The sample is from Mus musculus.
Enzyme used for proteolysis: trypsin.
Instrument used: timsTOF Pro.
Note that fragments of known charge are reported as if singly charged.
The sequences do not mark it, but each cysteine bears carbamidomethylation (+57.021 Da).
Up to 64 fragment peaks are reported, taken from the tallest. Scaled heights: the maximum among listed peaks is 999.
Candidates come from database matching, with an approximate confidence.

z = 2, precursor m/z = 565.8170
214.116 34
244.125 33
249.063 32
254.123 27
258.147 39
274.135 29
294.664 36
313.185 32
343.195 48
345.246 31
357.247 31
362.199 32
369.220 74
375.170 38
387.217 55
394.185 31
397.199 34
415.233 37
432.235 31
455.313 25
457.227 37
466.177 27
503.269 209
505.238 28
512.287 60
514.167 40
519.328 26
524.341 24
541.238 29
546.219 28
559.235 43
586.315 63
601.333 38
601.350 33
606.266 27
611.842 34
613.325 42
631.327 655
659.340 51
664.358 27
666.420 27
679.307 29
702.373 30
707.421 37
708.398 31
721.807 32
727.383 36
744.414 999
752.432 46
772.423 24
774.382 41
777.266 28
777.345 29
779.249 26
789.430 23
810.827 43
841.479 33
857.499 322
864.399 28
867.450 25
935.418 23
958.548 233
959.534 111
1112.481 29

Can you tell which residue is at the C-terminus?
Arginine, symbol R.

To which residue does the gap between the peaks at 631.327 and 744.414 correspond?
The gap comes to 113.087. The residue that fits is leucine or isoleucine (L/I), residue mass 113.084.

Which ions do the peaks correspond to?
432.235 → y3 +AWR
503.269 → y4 +A
631.327 → y5 +Q
744.414 → y6 +I
857.499 → y7 +I
958.548 → y8 +T
274.135 → b3 +ATT
387.217 → b4 +I
727.383 → y6-NH3
369.220 → b4-H2O
752.432 → b8-H2O
313.185 → int(IQA)

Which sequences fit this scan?
ATTIIQAAWR
Conf.: 99%
Other candidates: none found

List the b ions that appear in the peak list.
b3 and b4.

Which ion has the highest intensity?
m/z 744.414 is labelled y6, which refers to the last 6 residues (IQAAWR), charge 1+.

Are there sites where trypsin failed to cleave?
No missed sites.